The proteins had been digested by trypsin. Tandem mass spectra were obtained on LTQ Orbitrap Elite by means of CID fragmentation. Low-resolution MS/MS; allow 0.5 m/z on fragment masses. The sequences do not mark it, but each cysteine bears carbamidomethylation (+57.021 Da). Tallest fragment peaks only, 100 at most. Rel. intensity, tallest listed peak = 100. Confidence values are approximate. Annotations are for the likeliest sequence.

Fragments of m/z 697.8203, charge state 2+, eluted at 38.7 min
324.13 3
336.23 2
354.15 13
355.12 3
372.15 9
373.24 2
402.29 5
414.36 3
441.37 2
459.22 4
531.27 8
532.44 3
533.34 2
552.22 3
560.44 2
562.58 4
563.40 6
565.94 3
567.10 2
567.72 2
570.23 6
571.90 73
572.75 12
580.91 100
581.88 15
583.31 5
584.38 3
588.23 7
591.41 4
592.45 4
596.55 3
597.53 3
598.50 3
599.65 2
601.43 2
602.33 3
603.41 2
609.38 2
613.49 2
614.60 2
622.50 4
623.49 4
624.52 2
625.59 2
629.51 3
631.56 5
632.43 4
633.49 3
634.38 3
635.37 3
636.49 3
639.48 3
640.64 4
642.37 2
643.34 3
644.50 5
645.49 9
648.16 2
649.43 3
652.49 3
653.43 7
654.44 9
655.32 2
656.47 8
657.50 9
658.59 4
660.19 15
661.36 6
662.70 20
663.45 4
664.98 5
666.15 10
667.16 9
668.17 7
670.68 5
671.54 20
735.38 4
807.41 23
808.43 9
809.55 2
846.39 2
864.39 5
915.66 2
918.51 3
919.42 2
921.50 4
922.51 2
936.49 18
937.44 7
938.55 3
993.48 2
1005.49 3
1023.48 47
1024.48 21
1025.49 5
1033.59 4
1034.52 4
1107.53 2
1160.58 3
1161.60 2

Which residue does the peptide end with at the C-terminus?
Residue: arginine (R).

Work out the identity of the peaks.
402.29 y3 +INR; 531.27 y4 +E; 660.19 y5 +E; 807.41 y6 +F; 936.49 y7 +E; 1023.48 y8 +S; 1160.58 y9 +H; 580.91 y9++; 654.44 y10++ +F; 372.15 b3 +SFH; 459.22 b4 +S; 588.23 b5 +E; 735.38 b6 +F; 864.39 b7 +E; 993.48 b8 +E; 643.34 y5-NH3; 1005.49 y8-H2O; 571.90 y9-H2O++; 645.49 y10-H2O++; 354.15 b3-H2O; 570.23 b5-H2O; 846.39 b7-H2O; 355.12 b3-H2O M+1; 373.24 b3 M+1; 532.44 y4 M+1; 661.36 y5 M+1; 808.43 y6 M+1; 937.44 y7 M+1; 1024.48 y8 M+1; 1161.60 y9 M+1

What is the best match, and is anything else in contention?
SFHSEFEEINR [99%]